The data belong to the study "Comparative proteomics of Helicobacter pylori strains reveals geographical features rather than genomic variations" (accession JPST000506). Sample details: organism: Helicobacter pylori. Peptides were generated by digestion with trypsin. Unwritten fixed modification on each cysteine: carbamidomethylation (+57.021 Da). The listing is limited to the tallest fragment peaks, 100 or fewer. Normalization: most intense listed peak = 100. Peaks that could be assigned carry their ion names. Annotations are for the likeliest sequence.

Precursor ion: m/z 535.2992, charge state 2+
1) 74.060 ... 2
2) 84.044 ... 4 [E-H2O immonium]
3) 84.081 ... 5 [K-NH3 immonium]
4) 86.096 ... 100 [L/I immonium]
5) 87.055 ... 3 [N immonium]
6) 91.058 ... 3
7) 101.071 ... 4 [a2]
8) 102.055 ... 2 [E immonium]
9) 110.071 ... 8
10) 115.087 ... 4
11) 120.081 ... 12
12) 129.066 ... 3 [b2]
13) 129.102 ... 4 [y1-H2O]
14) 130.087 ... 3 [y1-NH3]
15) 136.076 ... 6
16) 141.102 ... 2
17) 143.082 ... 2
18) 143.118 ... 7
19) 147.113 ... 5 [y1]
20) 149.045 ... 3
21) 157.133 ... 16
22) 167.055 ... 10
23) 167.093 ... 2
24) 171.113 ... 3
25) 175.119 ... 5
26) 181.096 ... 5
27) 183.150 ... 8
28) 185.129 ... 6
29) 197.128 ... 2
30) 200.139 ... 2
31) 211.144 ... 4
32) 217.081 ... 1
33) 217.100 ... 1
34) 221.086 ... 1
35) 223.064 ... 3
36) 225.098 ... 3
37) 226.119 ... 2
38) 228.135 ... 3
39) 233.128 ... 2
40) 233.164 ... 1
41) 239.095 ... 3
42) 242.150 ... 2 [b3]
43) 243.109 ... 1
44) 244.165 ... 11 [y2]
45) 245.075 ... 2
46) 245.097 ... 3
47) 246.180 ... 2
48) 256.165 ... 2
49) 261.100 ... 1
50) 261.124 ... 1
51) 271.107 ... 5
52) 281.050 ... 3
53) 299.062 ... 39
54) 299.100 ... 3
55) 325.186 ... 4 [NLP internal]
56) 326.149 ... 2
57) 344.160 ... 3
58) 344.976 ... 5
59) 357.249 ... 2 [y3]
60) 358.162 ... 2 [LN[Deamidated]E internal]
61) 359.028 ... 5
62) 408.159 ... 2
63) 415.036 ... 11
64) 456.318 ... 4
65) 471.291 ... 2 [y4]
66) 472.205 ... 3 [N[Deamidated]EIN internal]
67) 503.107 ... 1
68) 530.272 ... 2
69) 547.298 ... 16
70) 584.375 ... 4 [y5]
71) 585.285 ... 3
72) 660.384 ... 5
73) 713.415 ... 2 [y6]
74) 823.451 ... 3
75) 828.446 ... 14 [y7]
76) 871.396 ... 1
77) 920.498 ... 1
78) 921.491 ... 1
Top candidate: AGLN[Deamidated]EINLPK (0.95)
Elemental formula: C47H80N12O16 | Explained intensity: 41% | Cleavages seen: 8 of 9 | From protein: Aspartate ammonia-lyase (aspA, P56149) | Residues: 302-311 | Neutral mass: 1068.584 Da